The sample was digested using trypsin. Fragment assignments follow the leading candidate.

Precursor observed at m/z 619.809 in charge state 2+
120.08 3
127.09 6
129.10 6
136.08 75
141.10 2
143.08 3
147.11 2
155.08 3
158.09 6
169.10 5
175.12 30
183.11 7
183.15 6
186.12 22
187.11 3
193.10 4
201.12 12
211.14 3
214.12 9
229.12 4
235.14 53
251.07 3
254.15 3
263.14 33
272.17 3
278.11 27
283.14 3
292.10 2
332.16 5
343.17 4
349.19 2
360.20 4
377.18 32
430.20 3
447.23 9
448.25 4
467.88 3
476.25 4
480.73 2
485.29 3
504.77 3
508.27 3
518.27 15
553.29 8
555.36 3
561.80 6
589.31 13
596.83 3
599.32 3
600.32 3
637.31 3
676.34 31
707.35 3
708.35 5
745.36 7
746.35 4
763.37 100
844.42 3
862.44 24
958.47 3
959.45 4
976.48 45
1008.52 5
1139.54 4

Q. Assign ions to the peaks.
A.
175.12 y1 +R
360.20 y4 +GGA
447.23 y5 +S
518.27 y6 +A
589.31 y7 +A
676.34 y8 +S
763.37 y9 +S
862.44 y10 +V
976.48 y11 +N
1139.54 y12 +Y
263.14 b2 +VY
377.18 b3 +N
476.25 b4 +V
158.09 y1-NH3
343.17 y4-NH3
430.20 y5-NH3
745.36 y9-H2O
746.35 y9-NH3
844.42 y10-H2O
958.47 y11-H2O
959.45 y11-NH3
235.14 a2
349.19 a3
143.08 int AA
169.10 int VS-H2O
186.12 int NV-CO
187.11 int VS
214.12 int NV
278.11 int YN
136.08 imm(Y)

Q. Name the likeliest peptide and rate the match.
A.
  VYNVSSAASGGAR, very strong, 99%

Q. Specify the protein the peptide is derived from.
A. Kinase subdomain-containing protein (PTSG_06682, F2UFP7, Salpingoeca rosetta), residues 354 to 366.

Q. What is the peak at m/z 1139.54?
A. Peak at m/z 1139.54, assigned y12: the last 12 residues (YNVSSAASGGAR), charge 1+.

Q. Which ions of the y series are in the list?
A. y1, y4, y5, y6, y7, y8, y9, y10, y11 and y12.